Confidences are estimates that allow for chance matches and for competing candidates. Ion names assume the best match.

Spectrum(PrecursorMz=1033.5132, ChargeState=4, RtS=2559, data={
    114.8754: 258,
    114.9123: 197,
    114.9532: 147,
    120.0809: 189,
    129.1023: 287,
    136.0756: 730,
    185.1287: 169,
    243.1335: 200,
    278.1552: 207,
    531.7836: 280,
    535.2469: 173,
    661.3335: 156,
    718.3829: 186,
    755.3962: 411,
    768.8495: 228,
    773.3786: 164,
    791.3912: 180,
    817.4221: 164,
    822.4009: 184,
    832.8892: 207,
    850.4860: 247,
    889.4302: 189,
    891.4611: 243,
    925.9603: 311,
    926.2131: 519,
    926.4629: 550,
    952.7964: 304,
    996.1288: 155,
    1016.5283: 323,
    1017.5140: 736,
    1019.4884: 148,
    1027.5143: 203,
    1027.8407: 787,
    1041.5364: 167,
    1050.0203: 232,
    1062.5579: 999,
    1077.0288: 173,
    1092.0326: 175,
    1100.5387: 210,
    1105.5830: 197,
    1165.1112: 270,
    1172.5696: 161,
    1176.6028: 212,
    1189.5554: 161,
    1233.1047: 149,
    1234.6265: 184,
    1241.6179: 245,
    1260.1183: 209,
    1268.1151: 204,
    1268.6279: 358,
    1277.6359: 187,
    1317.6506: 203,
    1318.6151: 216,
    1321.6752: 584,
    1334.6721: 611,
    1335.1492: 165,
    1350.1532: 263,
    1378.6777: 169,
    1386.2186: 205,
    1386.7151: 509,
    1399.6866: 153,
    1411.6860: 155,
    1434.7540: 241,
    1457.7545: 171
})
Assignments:
  120.0809 imm(F)
  136.0756 imm(Y)
  531.7836 y9++
  755.3962 b12++
  850.4860 y7
  1050.0203 b17++
  1062.5579 y9
  1092.0326 b18-NH3++
  1100.5387 b18++
  1176.6028 y10
  1189.5554 y21++
  1268.1151 b21++
  1268.6279 b21++ iso1
  1317.6506 y12-NH3
  1334.6721 y12
Best hit: IVRWDTNKGYYLPFESETYTAYVGTNPDFNTSILR
Posterior probability: 90%
PTMs: none; Molecular formula: C190H276N46O58; Monoisotopic mass: 4130.0062 Da; Precursor error: +4.2 ppm; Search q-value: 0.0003; Source protein: Proline-specific endopeptidase (Celly_2720, F0RAH4); Protein's organism: Cellulophaga lytica; Precursor neutral mass: 4130.024 Da; Order not fixed by the main ion series: I1-L12, P13-F14, E15-E17, Y19-A21, Y22-V23, G24-T25, P27-D28, F29-R35

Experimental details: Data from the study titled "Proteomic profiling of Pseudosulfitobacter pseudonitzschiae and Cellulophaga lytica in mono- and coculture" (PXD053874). Organisms in this study: Cellulophaga lytica and Pseudosulfitobacter pseudonitzschiae. The sample: material: cells from agar colonies; medium: RMAR agar (1.2% agar). The protein sample was treated with trypsin for digestion. MS/MS on Orbitrap Exploris 480, fragmentation by HCD.